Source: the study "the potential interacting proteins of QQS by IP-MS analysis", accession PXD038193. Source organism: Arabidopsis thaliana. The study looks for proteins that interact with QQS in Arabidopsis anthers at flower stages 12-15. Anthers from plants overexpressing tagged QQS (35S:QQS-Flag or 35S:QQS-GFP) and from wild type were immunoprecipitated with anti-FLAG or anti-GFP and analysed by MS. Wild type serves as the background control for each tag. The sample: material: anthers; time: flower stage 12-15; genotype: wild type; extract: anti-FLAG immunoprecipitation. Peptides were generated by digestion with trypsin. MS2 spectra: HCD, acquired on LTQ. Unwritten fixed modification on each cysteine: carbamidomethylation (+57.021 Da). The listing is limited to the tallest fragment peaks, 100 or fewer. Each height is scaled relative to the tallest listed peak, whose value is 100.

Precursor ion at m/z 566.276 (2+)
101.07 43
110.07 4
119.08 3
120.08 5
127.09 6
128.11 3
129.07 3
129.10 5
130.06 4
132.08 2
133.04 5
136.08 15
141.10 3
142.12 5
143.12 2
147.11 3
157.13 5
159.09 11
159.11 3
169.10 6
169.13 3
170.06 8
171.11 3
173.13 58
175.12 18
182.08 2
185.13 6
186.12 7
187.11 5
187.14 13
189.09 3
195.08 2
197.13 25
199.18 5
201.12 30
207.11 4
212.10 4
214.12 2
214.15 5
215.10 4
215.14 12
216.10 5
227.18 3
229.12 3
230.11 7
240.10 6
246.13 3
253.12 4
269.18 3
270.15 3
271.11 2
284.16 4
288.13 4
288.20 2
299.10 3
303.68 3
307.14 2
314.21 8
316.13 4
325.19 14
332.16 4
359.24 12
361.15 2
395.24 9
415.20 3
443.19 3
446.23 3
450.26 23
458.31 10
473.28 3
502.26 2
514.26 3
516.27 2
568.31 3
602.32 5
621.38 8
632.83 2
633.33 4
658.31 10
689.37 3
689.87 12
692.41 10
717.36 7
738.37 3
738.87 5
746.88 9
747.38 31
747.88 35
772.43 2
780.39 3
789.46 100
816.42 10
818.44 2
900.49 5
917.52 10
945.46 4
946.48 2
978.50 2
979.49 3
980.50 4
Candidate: WEVDEANLR
Confidence: 90%
PTMs: none | Theoretical neutral mass: 1130.5356 Da | Share of listed intensity explained: 9% | Bonds covered: 7 of 8 | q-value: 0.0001 | Order not fixed by the main ion series: A6-N7
Interpreted peaks: immonium W at 159.09, y1+ at 175.12, a2+ at 288.13, y2+ at 288.20, b2+ at 316.13, b3+ at 415.20, y4+ at 473.28, y5+ at 602.32, y6+ at 717.36, y7+ at 816.42, y8+ at 945.46